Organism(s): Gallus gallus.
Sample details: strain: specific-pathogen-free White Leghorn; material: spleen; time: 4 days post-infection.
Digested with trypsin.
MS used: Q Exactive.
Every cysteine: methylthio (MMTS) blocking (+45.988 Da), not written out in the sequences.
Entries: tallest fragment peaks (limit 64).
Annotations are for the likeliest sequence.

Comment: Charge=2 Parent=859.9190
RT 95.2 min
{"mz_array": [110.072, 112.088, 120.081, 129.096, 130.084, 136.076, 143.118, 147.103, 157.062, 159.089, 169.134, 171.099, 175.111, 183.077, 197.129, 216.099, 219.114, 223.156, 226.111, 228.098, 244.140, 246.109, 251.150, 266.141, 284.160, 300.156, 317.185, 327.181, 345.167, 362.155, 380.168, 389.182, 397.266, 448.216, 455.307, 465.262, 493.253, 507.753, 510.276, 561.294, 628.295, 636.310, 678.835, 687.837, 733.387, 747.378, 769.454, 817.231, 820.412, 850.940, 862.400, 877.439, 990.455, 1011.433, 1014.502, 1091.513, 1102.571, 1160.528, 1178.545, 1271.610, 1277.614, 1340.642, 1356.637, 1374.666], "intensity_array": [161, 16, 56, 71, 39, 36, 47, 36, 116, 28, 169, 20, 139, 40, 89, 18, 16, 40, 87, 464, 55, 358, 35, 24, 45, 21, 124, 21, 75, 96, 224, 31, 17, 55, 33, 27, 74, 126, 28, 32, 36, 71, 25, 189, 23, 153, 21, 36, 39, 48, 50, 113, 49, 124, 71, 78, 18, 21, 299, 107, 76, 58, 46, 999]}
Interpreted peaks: y12 1374.67; b3-H2O 228.10; b3 246.11; y10 1178.55; y12++ 687.84; internal VP-CO 169.13; y6 747.38; b2-H2O 157.06; internal VP 197.13; y9 1091.51; y11 1277.61; b13-H2O 1340.64; y4 448.22; y7 862.40; internal PVS 284.16; internal PVSTQD 628.30; y5 561.29; y12-H2O++ 678.84; y10-H2O 1160.53; immonium R-NH3 112.09
Putative peptide: SSAVPVSTQDWLSGER
Estimated confidence: 0.99
Calculated monoisotopic mass: 1717.8271 Da; Share of listed intensity explained: 56%; Measured neutral mass: 1717.823 Da; Peptide ends: one end was not made by the enzyme; Order taken from the database: S1-A3, T8-Q9, S13-R16